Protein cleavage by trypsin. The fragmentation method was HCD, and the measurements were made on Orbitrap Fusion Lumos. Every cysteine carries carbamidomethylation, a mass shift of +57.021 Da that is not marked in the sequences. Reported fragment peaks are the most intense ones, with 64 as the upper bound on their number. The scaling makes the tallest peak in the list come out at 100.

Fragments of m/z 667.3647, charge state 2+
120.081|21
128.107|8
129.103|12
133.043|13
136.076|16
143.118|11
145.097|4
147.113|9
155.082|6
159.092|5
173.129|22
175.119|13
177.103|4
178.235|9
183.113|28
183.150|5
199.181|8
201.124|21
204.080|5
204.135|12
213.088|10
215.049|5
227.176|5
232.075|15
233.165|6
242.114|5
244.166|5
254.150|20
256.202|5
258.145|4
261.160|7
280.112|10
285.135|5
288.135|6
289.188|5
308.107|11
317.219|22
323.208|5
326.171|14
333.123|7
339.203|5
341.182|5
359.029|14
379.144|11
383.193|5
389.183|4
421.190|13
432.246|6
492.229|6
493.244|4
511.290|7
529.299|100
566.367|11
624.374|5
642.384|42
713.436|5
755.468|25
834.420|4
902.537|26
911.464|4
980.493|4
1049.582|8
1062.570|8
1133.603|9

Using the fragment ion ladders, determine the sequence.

With m/z 667.3647 and charge 2+, the precursor has a neutral mass of 1332.715 Da.

y ladder, read from the C-terminal end, beginning with water plus a proton (19.018):
y1 147.113: +128.095 = K
y2 204.135: +57.022 = G
y3 317.219: +113.084 = L/I
y4 432.246: +115.027 = D
y5 529.299: +97.053 = P
y6 642.384: +113.085 = L/I
y7 755.468: +113.084 = L/I
y8 902.537: +147.069 = F
y9 1062.570: +160.033 = C(+57.02)
y10 1133.603: +71.033 = A
Beyond the last y ion, up to the whole peptide (MH+): 200.12 = a gap that could be L/I + S, or T + V

Partial sequence: <200.12>ACFLLPDLGK. Each L may be isoleucine.

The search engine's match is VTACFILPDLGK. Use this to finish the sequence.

VT weighs 200.116, for the gap of 200.12.
The whole peptide comes to 1332.711 Da, against 1332.715 measured.

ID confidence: 99%
Annotation:
- 120.081: imm F
- 129.103: y1-H2O
- 133.043: imm C(cam)
- 147.113: y1
- 173.129: a2
- 183.113: b2-H2O
- 199.181: int(IL-CO)
- 201.124: b2
- 204.080: int(AC-CO)
- 204.135: y2
- 213.088: int(PD)
- 227.176: int(IL)
- 232.075: int(AC)
- 233.165: int(FI-CO)
- 244.166: a3
- 254.150: b3-H2O
- 261.160: int(FI)
- 280.112: int(CF-CO)
- 308.107: int(CF)
- 317.219: y3
- 326.171: int(LPD)
- 333.123: int(TAC)
- 379.144: int(ACF)
- 383.193: int(PDLG)
- 421.190: int(CFI)
- 432.246: y4
- 492.229: int(ACFI)
- 511.290: y5-H2O
- 529.299: y5
- 624.374: y6-H2O
- 642.384: y6
- 755.468: y7
- 902.537: y8
- 1062.570: y9
- 1133.603: y10